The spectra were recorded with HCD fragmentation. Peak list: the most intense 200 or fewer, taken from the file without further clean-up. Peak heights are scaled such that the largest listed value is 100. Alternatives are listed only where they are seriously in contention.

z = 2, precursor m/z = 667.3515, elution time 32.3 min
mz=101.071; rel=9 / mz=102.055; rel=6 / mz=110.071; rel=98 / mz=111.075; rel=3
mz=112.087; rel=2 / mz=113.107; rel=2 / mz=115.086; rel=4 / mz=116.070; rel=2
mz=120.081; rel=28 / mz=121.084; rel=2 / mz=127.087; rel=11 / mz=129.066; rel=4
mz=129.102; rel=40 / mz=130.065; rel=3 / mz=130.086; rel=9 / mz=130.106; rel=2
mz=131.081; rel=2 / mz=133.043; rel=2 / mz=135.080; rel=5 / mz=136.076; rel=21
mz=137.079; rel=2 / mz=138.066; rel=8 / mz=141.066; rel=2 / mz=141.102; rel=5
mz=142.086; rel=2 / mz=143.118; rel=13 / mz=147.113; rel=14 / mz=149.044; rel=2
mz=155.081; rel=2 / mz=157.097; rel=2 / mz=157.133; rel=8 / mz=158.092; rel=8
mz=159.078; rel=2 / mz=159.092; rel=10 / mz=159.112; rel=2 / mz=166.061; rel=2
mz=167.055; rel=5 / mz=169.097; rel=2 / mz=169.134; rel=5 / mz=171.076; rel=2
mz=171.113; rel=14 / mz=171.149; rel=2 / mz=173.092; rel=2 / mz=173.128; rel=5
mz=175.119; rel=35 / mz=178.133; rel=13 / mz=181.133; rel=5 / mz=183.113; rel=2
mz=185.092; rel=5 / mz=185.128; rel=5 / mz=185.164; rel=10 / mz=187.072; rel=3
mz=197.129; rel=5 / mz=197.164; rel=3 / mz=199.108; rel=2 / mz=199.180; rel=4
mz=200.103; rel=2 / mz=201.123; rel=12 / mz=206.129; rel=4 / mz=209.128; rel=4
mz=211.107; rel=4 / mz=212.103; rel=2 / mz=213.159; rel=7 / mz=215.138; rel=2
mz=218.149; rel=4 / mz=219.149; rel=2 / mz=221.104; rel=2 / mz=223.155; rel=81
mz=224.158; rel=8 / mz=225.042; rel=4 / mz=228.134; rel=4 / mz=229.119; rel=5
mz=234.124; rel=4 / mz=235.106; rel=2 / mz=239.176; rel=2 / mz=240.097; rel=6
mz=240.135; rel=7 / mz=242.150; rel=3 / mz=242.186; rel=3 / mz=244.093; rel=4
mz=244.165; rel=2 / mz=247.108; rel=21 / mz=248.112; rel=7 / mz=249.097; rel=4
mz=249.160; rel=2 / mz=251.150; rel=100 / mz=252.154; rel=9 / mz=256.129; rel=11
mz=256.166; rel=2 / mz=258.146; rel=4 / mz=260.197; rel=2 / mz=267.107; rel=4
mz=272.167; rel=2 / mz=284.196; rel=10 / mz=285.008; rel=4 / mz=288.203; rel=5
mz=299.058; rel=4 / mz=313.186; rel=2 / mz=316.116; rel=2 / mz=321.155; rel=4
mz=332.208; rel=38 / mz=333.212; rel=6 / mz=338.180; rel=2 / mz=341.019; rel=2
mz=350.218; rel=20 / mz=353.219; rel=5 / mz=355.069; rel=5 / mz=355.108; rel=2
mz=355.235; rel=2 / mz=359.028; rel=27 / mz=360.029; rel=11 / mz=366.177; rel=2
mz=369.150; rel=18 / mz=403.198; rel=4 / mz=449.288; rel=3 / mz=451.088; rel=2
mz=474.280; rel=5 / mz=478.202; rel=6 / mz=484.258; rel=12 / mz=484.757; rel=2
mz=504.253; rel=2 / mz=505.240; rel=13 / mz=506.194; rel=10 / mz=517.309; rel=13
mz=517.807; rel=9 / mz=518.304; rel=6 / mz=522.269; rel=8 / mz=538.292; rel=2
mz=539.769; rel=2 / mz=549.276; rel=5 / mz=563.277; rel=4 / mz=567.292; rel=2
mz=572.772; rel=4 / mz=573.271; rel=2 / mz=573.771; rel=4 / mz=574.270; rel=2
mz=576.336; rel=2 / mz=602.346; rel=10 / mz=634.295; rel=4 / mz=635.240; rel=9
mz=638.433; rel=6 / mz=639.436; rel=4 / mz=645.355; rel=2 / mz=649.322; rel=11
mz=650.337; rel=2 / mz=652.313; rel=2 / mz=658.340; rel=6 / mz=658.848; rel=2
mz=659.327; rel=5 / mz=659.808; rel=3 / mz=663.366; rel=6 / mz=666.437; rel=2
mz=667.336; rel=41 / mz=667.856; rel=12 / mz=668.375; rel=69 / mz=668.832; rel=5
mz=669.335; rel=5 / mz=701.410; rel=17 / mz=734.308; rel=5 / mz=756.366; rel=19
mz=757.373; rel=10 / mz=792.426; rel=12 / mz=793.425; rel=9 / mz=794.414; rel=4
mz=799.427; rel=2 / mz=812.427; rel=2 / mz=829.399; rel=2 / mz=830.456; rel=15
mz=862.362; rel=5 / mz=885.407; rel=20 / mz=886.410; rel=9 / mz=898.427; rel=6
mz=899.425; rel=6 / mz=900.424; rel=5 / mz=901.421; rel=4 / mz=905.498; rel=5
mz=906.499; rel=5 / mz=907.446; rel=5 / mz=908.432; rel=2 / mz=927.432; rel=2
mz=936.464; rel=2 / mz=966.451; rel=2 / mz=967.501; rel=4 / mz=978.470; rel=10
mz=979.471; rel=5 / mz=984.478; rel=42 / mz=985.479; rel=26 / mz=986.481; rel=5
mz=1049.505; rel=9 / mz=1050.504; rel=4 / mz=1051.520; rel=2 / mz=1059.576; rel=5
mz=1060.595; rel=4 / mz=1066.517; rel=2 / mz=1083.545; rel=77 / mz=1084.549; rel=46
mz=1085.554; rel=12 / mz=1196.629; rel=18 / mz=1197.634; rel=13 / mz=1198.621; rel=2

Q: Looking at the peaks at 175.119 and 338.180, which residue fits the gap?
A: The separation is 163.061, consistent with tyrosine (Y) at residue mass 163.063.

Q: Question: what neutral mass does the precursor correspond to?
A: The expression (m/z − 1.00728) × 2 evaluates to 1332.688 Da.

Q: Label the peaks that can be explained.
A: [(251.150, "b2"), (110.071, "imm H"), (223.155, "a2"), (1083.545, "y9"), (1084.549, "y9+i"), (984.478, "y8"), (332.208, "b3-H2O"), (175.119, "y1"), (120.081, "imm F"), (985.479, "y8+i"), (136.076, "imm Y"), (885.407, "y7"), (350.218, "b3"), (756.366, "y6"), (1196.629, "y10"), (505.240, "y4-NH3"), (1197.634, "y10+i"), (1085.554, "y9+2i"), (201.123, "internal-VE-CO"), (757.373, "y6+i"), (185.164, "internal-LV-CO"), (252.154, "b2+i"), (886.410, "y7+i"), (224.158, "a2+i"), (158.092, "y1-NH3"), (522.269, "y4"), (213.159, "internal-LV"), (333.212, "b3-H2O+i"), (658.340, "parent-H2O²⁺"), (102.055, "imm E"), (986.481, "y8+2i"), (185.092, "internal-PS"), (229.119, "internal-VE"), (321.155, "y2-NH3"), (211.107, "internal-VE-H2O"), (794.414, "b7-H2O"), (111.075, "imm H+i"), (449.288, "b4"), (235.106, "internal-SF"), (1066.517, "y9-NH3"), (112.087, "imm R-NH3"), (121.084, "imm F+i"), (504.253, "y4-H2O"), (652.313, "y5-NH3"), (137.079, "imm Y+i"), (658.848, "parent-H2O²⁺+i"), (338.180, "y2"), (157.097, "internal-PS-CO"), (812.427, "b7")]

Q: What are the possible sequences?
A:
- HLVVESFPSYR [0.99]